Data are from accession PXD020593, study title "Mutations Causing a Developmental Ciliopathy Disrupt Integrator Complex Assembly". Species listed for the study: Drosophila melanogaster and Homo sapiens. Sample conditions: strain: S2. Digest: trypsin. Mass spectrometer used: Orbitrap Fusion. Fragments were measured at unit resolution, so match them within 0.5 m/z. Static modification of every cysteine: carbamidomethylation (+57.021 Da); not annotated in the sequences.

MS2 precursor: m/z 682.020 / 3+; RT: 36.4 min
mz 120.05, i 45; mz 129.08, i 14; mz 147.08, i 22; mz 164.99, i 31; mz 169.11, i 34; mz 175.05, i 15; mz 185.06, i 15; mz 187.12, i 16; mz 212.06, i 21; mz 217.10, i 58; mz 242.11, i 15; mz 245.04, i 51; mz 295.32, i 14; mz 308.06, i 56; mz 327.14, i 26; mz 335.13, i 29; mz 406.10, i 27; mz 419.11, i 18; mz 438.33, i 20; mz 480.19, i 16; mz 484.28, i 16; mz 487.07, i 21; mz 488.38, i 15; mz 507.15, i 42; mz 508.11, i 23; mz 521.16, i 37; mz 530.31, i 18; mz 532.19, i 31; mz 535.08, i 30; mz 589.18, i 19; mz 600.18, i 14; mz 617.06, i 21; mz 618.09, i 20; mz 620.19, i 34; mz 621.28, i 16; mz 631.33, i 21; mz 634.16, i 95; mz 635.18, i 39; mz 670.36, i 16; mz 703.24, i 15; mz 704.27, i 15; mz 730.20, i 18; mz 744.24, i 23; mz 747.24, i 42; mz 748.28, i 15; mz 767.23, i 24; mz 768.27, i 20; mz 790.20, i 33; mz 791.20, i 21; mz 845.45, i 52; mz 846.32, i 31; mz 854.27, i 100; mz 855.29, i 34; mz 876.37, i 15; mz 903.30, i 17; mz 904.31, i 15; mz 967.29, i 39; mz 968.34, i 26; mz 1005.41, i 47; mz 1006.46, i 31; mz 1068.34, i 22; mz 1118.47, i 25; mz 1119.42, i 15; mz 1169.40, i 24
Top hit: FCLNVIQTTLSM(+15.99)LTASTK (confident)
Modified residues: oxidation on M12
Chemical formula: C88H150N22O29S2
Monoisotopic mass: 2043.0380 Da
Intensity explained: 45%
Backbone bonds with an ion: 14 of 17
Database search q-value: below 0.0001
Protein: Integrator complex subunit 2 (IntS2, Q9VX31)
Protein positions: 1000-1017
Measured neutral mass: 2043.038 Da
Stretches of unproven order: F1-C2, L3-N4, S16-T17
Ions assigned: 854.27: y8, 634.16: b5, 308.06: b2, 120.05: imm F, 747.24: b6, 507.15: y5, 635.18: b5 iso1, 967.29: y9, 620.19: y6, 535.08: b4, 335.13: y3, 406.10: y4, 968.34: y9 iso1, 767.23: y7, 1169.40: y11, 147.08: y1, 1068.34: y10, 617.06: b5-17, 530.31: b9-18^2, 730.20: b6-17, 484.28: y9^2, 621.28: y6 iso1, 748.28: b6 iso1